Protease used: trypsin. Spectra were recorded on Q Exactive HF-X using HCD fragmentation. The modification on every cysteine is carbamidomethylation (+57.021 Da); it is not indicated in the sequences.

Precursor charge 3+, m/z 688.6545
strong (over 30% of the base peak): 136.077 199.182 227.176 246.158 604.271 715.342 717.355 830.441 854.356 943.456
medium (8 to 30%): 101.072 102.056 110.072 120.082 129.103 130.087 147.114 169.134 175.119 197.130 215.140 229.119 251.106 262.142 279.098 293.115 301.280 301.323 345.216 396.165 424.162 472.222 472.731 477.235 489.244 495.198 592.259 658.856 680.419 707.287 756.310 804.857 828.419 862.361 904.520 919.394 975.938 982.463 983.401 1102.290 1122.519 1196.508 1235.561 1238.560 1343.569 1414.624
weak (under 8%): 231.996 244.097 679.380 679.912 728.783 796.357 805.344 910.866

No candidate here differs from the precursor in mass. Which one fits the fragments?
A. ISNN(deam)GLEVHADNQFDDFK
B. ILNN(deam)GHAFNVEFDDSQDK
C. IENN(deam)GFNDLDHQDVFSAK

Best fit: B

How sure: probable, 90%
Fragment annotation:
  199.182 a2
  227.176 b2
  854.356 y7
  120.082 immonium F
  983.401 y8
  919.394 y16++
  592.259 y5
  477.235 y4
  147.114 y1
  707.287 y6
  129.103 y1-H2O
  1343.569 y11
  975.938 y17++
  982.463 b9
  1414.624 y12
  130.087 y1-NH3
  110.072 immonium H
  862.361 y15++
  424.162 internal NN(deam)GH
  804.857 y14++
  262.142 y2
  101.072 immonium Q
  1196.508 y10
  102.056 immonium E
  229.119 internal VE
  910.866 y16-NH3++